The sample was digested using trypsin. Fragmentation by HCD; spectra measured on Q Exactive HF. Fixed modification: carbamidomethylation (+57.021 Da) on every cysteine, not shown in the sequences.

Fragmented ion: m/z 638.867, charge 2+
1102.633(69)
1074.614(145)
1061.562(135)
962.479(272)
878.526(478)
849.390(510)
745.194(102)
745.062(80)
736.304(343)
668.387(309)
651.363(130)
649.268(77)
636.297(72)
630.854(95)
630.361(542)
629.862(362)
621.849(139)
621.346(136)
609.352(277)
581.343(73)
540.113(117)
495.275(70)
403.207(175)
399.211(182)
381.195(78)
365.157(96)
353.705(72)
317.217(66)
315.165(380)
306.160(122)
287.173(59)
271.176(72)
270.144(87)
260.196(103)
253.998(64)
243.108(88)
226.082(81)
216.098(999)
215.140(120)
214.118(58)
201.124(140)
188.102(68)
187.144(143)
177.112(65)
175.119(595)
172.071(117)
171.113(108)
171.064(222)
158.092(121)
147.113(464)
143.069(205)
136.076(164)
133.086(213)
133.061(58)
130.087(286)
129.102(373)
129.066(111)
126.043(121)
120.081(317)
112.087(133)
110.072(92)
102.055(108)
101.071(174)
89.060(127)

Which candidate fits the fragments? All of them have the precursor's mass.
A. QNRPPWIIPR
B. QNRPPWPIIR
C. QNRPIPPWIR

The answer is C.

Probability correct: 0.98
Fragment assignments: a1 (101.071); imm. R-NH3 (112.087); y1-NH3 (158.092); y1 (175.119); b2-NH3 (226.082); b2 (243.108); y2-NH3 (271.176); b6++ (353.705); b3-H2O (381.195); b3 (399.211); b8++ (495.275); b5 (609.352); prec-H2O++ (629.862); prec-NH3++ (630.361); y5-NH3 (651.363); y5 (668.387); y7 (878.526); b9 (1102.633)